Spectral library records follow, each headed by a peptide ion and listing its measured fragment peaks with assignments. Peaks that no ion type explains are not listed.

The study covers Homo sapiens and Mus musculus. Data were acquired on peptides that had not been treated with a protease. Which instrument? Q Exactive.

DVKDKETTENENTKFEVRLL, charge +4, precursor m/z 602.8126
102.054 | 5 [imm. E]
120.081 | 8 [imm. F]
187.108 | 32 [a2]
203.103 | 2 [int(TT)]
215.102 | 7 [b2]
228.169 | 2 [int(VK)]
244.092 | 3 [int(EN)]
244.129 | 3 [int(KD)]
500.354 | 9 [y4]
531.620 | 2 [y13 3+]
560.330 | 2 [y9 2+]
629.388 | 13 [y5]
689.351 | 4 [y17 3+]
737.890 | 4 [y12-NH3 2+]
746.399 | 9 [y12 2+]
776.468 | 40 [y6]
796.921 | 9 [y13 2+]
847.438 | 4 [y14 2+]
904.560 | 5 [y7]
911.952 | 4 [y15 2+]
1138.086 | 5 [y19-H2O 2+]
1147.110 | 4 [y19 2+]
1362.736 | 11 [y11]
2194.136 | 57 [y18]
2293.212 | 26 [y19]
2408.235 | 100 [precursor]
Assignment confidence: 0.99

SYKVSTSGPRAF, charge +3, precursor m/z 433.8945
117.067 | 5 [int(SG-CO)]
120.081 | 20 [imm. F]
127.086 | 4 [int(GP-CO)]
136.076 | 24 [imm. Y]
145.061 | 8 [int(SG)]
155.081 | 4 [int(GP)]
166.086 | 4 [y1]
171.077 | 4 [int(ST-H2O)]
187.108 | 6 [int(VS)]
189.087 | 3 [int(ST)]
223.107 | 76 [a2]
251.102 | 9 [b2]
274.152 | 8 [y5 2+]
292.165 | 11 [int(YK)]
376.192 | 5 [y3-NH3]
393.221 | 7 [y3]
478.264 | 11 [b4]
490.276 | 100 [y4]
525.293 | 9 [y10 2+]
547.298 | 81 [y5]
565.292 | 5 [b5]
634.330 | 73 [y6]
666.350 | 6 [b6]
735.371 | 6 [y7]
822.403 | 12 [y8]
921.482 | 6 [y9]
Assignment confidence: 0.99

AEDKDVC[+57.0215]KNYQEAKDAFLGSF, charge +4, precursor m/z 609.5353
120.081 | 100 [imm. F]
133.043 | 7 [imm. C(cam)]
136.076 | 7 [imm. Y]
145.060 | 5 [int(GS)]
159.076 | 3 [int(DA-CO)]
166.086 | 75 [y1]
173.092 | 10 [a2]
187.070 | 3 [int(DA)]
201.087 | 8 [b2]
233.164 | 5 [int(FL-CO)]
235.107 | 7 [y2-H2O]
244.129 | 6 [int(DK)]
253.118 | 23 [y2]
261.159 | 3 [int(FL)]
289.131 | 3 [int(C[+57.0215]K)]
292.129 | 19 [y3-H2O]
310.137 | 4 [y3]
316.113 | 2 [b3]
334.138 | 3 [int(DAF)]
559.234 | 6 [b5]
598.275 | 4 [y11-NH3 2+]
612.278 | 4 [b10 2+]
658.301 | 8 [b6]
740.824 | 3 [b12 2+]
818.330 | 4 [b7]
946.430 | 4 [b8]
1043.453 | 3 [b9-NH3]
1060.467 | 7 [b9]
1551.666 | 11 [b13]
1679.763 | 4 [b14]
1776.780 | 6 [b15-H2O]
1794.800 | 7 [b15]
1865.817 | 4 [b16]
1984.898 | 33 [a17]
2012.905 | 8 [b17]
2164.991 | 6 [b19-H2O]
2252.017 | 10 [b20-H2O]
Assignment confidence: 0.99

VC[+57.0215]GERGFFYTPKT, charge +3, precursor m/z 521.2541
120.066 | 6 [y1]
120.081 | 20 [imm. F]
133.043 | 7 [imm. C(cam)]
136.076 | 28 [imm. Y]
232.111 | 8 [a2]
248.159 | 12 [y2]
260.106 | 11 [b2]
327.203 | 17 [y3-H2O]
345.213 | 47 [y3]
446.259 | 5 [y4]
778.365 | 11 [a7]
806.355 | 6 [b7]
925.428 | 4 [a8]
953.426 | 13 [b8]
1116.484 | 6 [b9]
1284.633 | 25 [y11-H2O]
1302.644 | 70 [y11]
1444.655 | 29 [y12-H2O]
1462.676 | 100 [y12]
Assignment confidence: 0.99

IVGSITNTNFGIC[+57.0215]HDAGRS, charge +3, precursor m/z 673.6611
110.071 | 10 [imm. H]
120.081 | 6 [imm. F]
129.102 | 19 [int(VG-CO)]
133.042 | 4 [imm. C(cam)]
157.097 | 3 [int(VG)]
185.165 | 71 [a2]
187.070 | 4 [int(DA)]
201.123 | 5 [int(SI)]
213.160 | 34 [b2]
216.098 | 8 [int(TN)]
244.129 | 5 [int(VGS)]
262.150 | 9 [y2]
270.181 | 5 [b3]
319.173 | 7 [y3]
339.204 | 5 [b4-H2O]
357.214 | 7 [b4]
390.207 | 17 [y4]
505.237 | 8 [y5]
560.256 | 5 [y10 2+]
642.296 | 10 [y6]
802.322 | 35 [y7]
831.891 | 7 [y15 2+]
953.439 | 9 [y18 2+]
972.432 | 25 [y9]
1119.492 | 13 [y10]
1233.520 | 18 [y11]
1334.576 | 8 [y12]
1448.618 | 25 [y13]
1549.680 | 62 [y14]
1789.792 | 33 [y17-NH3]
1806.805 | 100 [y17]
Assignment confidence: 0.99